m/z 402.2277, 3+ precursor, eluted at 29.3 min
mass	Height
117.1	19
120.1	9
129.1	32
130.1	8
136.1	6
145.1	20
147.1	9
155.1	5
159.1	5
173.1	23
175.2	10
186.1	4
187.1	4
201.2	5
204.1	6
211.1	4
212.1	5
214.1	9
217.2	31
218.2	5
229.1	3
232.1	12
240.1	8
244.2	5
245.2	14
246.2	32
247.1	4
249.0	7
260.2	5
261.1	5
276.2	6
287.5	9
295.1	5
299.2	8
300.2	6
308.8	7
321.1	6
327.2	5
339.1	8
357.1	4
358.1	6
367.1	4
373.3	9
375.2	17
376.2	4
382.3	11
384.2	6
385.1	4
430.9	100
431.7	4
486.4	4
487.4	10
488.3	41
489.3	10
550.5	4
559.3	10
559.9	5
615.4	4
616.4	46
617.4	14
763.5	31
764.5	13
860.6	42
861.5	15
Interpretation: SGSLPFKLEAR
Certainty: firm
Modifications: none | Elemental formula: C54H89N15O16 | Calculated mass: 1203.6612 Da | Bond coverage: 10 of 10 | Protein: Protein translocase subunit SecD (secD, B8I6M6) | Position in protein: 241-251 | Observed mass: 1203.661 Da | Order not shown by the fragments: none
Ions assigned: 117.1 = a2, 120.1 = imm F, 145.1 = b2, 173.1 = b4++, 175.2 = y1, 204.1 = a3, 214.1 = b3-H2O, 232.1 = b3, 246.2 = y2, 287.5 = y7+++, 308.8 = y5++, 327.2 = b4-H2O, 373.3 = y6-H2O++ or y10+++, 375.2 = y3, 376.2 = y3 M+1, 382.3 = y6++, 430.9 = y7++, 487.4 = y8++, 488.3 = y4, 489.3 = y4 M+1, 559.3 = y10++, 616.4 = y5, 617.4 = y5 M+1, 763.5 = y6, 764.5 = y6 M+1, 860.6 = y7, 861.5 = y7 M+1

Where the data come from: Conditions of this sample: organism: Ruminiclostridium cellulolyticum + Desulfovibrio vulgaris + Methanospirillum hungatei + Methanosaeta concilii; strain: H10 + Hildenborough + JF-1 + GP6; material: cells (quad-culture cell pellet); medium: modified VM medium with 10 g/L cellulose. Proteins were proteolysed with trypsin. Instrument: LTQ Orbitrap Elite, HCD. The fragment scans are low resolution (about ±0.5 m/z).